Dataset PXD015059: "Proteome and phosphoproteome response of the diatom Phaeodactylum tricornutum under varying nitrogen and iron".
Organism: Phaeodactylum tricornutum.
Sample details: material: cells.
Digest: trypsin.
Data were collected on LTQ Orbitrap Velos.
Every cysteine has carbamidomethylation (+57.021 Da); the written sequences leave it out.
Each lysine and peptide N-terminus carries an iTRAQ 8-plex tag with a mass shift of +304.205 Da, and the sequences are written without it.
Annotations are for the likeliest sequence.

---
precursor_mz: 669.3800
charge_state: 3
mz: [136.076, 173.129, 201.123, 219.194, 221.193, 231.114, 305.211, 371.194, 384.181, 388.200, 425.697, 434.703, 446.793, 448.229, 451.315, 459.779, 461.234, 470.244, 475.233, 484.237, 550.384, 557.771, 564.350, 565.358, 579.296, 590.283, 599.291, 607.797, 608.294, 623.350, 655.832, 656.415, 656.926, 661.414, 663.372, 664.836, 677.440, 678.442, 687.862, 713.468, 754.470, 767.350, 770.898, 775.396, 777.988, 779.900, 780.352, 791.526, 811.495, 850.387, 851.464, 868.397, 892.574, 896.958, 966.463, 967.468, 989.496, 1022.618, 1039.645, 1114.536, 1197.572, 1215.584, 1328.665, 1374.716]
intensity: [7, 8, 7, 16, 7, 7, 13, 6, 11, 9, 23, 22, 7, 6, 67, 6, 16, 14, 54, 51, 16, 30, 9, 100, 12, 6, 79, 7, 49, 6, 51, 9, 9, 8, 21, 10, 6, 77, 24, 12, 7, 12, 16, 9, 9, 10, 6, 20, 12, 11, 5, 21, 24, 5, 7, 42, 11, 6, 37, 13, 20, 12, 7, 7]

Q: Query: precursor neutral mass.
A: By the relation M = (m/z − 1.00728) × 3, M is 2005.118 Da.

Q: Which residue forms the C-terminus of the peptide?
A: K, lysine.

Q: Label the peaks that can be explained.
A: y1 = 451.315 | y2 = 565.358 | y3 = 678.442 | y4 = 791.526 | y5 = 892.574 | y5²⁺ = 446.793 | y6 = 1039.645 | b4 = 767.350 | b5 = 868.397 | b6 = 967.468 | b7 = 1114.536 | b8 = 1215.584 | b9 = 1328.665 | y3-NH3 = 661.414 | y6-NH3 = 1022.618 | b5-H2O = 850.387 | b8-H2O = 1197.572 | prec-H2O³⁺ = 663.372 | int TV-CO = 173.129 | int TV = 201.123 | whole tag = 305.211

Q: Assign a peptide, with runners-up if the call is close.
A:
1. N[Deamidated]EAM[Oxidation]TVFTLLNK (confidence 95%)

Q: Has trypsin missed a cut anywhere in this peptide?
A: Count: 0.

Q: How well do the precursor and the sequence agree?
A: The calculated value is m/z 669.3745, and the resulting error is +8.3 ppm.

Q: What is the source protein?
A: 60S ribosomal protein L7a (PHATRDRAFT_23079, B7GA10), residues 82 to 93.

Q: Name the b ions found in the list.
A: b4, b5, b6, b7, b8 and b9.